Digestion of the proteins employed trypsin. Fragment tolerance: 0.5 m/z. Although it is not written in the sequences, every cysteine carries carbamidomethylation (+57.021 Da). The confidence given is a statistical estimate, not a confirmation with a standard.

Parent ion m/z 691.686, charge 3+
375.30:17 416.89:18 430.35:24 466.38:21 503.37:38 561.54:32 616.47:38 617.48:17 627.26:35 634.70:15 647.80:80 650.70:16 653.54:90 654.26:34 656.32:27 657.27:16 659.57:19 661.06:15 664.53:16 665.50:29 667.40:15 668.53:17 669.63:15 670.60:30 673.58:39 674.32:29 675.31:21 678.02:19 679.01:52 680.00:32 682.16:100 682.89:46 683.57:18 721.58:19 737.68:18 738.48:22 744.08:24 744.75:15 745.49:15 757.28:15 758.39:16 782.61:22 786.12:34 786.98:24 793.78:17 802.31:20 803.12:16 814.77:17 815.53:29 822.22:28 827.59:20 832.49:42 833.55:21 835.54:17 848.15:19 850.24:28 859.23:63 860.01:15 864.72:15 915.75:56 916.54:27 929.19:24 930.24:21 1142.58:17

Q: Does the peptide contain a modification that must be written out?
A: The answer is no.

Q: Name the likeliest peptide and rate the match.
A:
  DQLLEREEEVSELKAER [0.99]

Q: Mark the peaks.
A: 375.30 y3, 416.89 y7++, 466.38 y8++, 503.37 y4, 616.47 y5, 617.48 y5 isotope, 653.54 y16+++, 745.49 y6, 786.12 b13++, 802.31 y13++, 832.49 y7, 833.55 y7 isotope, 850.24 b14++ or y14-H2O++, 859.23 y14++, 915.75 y15++, 1142.58 b9

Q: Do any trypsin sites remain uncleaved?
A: Yes: after R6 and K14 (2 in all).

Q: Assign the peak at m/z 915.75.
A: The annotation at m/z 915.75 is y15++, which stands for the last 15 residues (LLEREEEVSELKAER), charge 2+.